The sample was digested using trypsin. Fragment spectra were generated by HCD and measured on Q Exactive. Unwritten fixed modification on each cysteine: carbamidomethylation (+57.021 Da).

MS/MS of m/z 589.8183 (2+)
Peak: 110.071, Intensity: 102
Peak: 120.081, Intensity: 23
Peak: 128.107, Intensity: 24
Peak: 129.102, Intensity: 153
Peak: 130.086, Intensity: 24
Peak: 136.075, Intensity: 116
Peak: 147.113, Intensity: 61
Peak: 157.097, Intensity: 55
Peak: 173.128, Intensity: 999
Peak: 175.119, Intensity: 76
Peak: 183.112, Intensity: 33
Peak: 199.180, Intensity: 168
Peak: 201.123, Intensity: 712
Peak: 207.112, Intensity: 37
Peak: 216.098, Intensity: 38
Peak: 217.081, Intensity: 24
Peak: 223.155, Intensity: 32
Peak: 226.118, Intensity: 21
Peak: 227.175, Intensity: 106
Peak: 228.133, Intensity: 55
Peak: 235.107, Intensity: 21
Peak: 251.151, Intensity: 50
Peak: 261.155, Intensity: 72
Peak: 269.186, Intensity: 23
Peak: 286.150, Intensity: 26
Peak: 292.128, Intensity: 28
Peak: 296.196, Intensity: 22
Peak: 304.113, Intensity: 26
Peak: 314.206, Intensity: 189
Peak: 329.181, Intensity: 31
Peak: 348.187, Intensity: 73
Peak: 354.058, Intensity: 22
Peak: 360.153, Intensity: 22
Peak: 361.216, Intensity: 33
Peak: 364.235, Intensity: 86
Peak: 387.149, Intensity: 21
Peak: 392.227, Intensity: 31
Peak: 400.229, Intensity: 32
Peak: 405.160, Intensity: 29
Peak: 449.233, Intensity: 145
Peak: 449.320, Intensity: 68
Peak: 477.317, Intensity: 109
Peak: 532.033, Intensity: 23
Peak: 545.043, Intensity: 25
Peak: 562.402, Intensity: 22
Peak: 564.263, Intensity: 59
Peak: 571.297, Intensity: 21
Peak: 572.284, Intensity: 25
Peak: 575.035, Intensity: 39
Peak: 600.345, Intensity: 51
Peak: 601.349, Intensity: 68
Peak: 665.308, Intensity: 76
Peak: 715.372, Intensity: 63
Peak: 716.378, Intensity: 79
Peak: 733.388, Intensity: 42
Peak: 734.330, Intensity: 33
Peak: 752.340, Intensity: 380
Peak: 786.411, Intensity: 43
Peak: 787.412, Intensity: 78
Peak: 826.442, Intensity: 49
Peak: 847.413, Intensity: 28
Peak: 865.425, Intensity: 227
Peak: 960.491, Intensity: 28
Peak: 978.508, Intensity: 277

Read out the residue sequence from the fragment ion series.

From precursor m/z 589.8183 and charge 2+, the neutral mass comes to 1177.622 Da.

y series | from C-terminus | start H2O + H+ (19.018):
y1 147.113: +128.095 = K
y2 261.155: +114.042 = N
y3 348.187: +87.032 = S
y4 449.233: +101.046 = T
y5 564.263: +115.030 = D
y6 665.308: +101.045 = T
y7 752.340: +87.032 = S
y8 865.425: +113.085 = L/I
y9 978.508: +113.083 = L/I
Difference between MH+ and the last y ion: 200.12 = a gap, perhaps L/I + S, or T + V

The b ions, taken from the N-terminus, build up from a proton (1.007):
b2 201.123: +200.116 = a gap, perhaps L/I + S, or T + V
b3 314.206: +113.083 = L/I

Reading, N- to C-terminus: [gap 200.116]LLSTDTSNK (unresolved stretches are given as masses). L stands for leucine or isoleucine, which have the same mass.

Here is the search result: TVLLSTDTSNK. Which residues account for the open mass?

The gap of 200.116 is TV, calculated 200.116.
Its calculated mass is 1177.619 Da, and the precursor gives 1177.622.

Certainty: 99%
Peaks accounted for: 129.102 = y1-18; 130.086 = y1-17; 147.113 = y1; 173.128 = a2; 183.112 = b2-18; 199.180 = internal LL-28; 201.123 = b2; 217.081 = internal TD; 227.175 = internal LL; 261.155 = y2; 296.196 = b3-18; 304.113 = internal STD; 314.206 = b3; 348.187 = y3; 405.160 = internal STDT; 449.233 = y4; 564.263 = y5; 665.308 = y6; 734.330 = y7-18; 752.340 = y7; 847.413 = y8-18; 865.425 = y8; 960.491 = y9-18; 978.508 = y9